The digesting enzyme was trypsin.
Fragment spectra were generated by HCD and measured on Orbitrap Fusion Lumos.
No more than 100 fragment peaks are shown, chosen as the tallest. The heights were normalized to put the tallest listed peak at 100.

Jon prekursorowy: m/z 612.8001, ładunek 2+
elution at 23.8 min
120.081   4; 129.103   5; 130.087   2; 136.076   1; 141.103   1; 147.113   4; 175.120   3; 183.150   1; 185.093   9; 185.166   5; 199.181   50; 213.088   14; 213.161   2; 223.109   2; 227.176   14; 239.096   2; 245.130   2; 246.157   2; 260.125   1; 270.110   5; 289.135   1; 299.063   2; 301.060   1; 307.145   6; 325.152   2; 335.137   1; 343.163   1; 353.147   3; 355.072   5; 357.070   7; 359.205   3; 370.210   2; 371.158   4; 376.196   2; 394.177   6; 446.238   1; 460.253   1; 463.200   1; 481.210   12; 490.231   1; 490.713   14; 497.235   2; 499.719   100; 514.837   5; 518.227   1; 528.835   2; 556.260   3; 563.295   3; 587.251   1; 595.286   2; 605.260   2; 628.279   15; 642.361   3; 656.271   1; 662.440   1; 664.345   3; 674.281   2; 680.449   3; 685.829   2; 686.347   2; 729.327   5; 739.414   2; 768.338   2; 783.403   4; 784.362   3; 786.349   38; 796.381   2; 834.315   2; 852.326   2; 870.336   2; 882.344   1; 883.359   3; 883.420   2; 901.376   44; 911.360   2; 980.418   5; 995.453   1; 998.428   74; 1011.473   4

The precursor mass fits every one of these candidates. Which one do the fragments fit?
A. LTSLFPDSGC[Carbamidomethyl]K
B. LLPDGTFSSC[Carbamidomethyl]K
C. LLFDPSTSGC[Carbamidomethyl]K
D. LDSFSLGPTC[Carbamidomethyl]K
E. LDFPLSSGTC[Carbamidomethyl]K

LLPDGTFSSC[Carbamidomethyl]K (B). Matching the b and y ions to the spectrum gives 3 for A, 12 for B, 6 for C, 3 for D and 3 for E.

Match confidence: very high
Assignments: y1 at 147.113, y2 at 307.145, y3 at 394.177, y4 at 481.210, y5 at 628.279, y6 at 729.327, y7 at 786.349, y8 at 901.376, y9 at 998.428, y9++ at 499.719, y10++ at 556.260, b2 at 227.176, y1-H2O at 129.103, y1-NH3 at 130.087, y2-H2O at 289.135, y4-H2O at 463.200, y7-H2O at 768.338, y8-H2O at 883.359, y9-H2O at 980.418, y9-H2O++ at 490.713, a2 at 199.181, internal PD-CO at 185.093, internal PD at 213.088, internal PDG at 270.110, internal PDGT at 371.158, internal PDGTF at 518.227, internal PDGTFS at 605.260, immonium F at 120.081